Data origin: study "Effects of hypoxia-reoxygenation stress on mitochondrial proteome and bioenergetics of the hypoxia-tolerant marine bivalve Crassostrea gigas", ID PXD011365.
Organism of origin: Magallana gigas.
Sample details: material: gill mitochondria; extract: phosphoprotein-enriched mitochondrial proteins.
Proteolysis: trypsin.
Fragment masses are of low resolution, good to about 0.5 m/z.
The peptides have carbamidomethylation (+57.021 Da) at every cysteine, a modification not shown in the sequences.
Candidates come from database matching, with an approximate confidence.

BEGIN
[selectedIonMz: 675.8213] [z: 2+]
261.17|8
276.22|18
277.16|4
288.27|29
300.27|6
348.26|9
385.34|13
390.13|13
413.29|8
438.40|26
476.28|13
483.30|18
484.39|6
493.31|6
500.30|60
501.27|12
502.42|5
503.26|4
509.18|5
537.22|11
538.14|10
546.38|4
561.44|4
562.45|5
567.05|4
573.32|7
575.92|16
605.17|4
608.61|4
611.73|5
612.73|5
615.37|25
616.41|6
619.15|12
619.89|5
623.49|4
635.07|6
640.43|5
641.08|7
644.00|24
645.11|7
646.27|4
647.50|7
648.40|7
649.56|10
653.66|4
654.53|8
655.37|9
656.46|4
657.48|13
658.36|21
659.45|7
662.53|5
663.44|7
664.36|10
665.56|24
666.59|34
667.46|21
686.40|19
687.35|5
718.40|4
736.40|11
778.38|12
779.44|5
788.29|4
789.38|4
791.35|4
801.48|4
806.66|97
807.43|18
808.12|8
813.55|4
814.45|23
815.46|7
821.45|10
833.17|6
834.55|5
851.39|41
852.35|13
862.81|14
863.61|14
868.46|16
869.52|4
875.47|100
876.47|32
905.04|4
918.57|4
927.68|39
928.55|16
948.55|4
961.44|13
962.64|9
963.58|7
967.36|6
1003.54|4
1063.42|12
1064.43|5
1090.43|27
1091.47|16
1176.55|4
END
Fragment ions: y2 +IR (288.27), y4 +PD (500.30), y5 +D (615.37), y6 +A (686.40), y7 +Q (814.45), y8 +F (961.44), y9 +E (1090.43), b2 +IM[Oxidation] (261.17), b3 +E (390.13), b4 +F (537.22), b6 +QA (736.40), b7 +D (851.39), b8 +P (948.55), b9 +D (1063.42), b10 +I (1176.55), y3-H2O (385.34), y4-NH3 (483.30), b5-NH3 (648.40), b6-H2O (718.40), precursor-H2O++ (666.59), y4-NH3 iso1 (484.39), y4 iso1 (501.27), y5 iso1 (616.41), y6 iso1 (687.35), y7 iso1 (815.46), b7 iso1 (852.35), b9 iso1 (1064.43), y9 iso1 (1091.47)
Hits:
1. IM[Oxidation]EFQADPDIR - 0.99
Mods: oxidation on M2; Monoisotopic mass: 1349.6286 Da; Precursor mass error: -0.4 ppm; Share of listed intensity explained: 35%; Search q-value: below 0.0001; Measured neutral mass: 1349.628 Da; Residues the ladder does not order: I1-M2